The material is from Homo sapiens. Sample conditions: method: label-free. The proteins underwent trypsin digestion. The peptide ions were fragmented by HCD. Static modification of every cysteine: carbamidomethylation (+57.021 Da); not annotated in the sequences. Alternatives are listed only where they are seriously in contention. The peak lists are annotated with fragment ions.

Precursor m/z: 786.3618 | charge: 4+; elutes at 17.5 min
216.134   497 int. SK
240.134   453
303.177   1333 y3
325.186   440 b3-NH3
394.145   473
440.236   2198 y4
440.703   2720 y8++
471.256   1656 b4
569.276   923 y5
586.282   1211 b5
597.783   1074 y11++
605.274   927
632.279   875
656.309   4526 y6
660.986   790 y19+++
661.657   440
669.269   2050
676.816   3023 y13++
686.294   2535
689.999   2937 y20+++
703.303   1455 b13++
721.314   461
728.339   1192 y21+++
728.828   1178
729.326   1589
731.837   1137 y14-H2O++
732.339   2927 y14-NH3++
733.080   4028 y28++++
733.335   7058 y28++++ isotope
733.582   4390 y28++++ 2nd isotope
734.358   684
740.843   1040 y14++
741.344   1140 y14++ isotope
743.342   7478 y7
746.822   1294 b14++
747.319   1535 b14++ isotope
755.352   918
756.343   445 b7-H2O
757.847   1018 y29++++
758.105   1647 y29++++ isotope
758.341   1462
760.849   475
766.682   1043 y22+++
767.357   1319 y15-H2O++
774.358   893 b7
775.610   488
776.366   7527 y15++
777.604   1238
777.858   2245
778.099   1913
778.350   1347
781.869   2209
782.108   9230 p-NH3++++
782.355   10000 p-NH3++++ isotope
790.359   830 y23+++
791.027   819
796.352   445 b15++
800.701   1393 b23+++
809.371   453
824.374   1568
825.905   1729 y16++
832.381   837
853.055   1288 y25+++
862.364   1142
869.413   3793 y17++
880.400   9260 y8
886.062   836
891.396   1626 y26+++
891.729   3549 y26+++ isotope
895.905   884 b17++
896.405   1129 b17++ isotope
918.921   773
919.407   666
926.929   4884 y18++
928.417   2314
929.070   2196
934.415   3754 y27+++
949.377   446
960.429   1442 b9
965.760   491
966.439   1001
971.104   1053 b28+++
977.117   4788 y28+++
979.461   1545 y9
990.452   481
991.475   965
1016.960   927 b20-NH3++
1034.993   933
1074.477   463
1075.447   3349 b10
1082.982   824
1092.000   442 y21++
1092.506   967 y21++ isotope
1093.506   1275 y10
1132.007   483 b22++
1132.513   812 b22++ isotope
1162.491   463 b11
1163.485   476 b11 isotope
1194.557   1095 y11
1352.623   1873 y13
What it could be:
* NVKEDSTADDSKDSVAQGTTNVHSSEHAGR, confident
Mods: none
Chemical formula: C124H200N42O54
Error: -0.4 ppm
Species: Homo sapiens
Observed mass: 3141.418 Da
Stretches of unproven order: S6-T7, G18-T19, G29-R30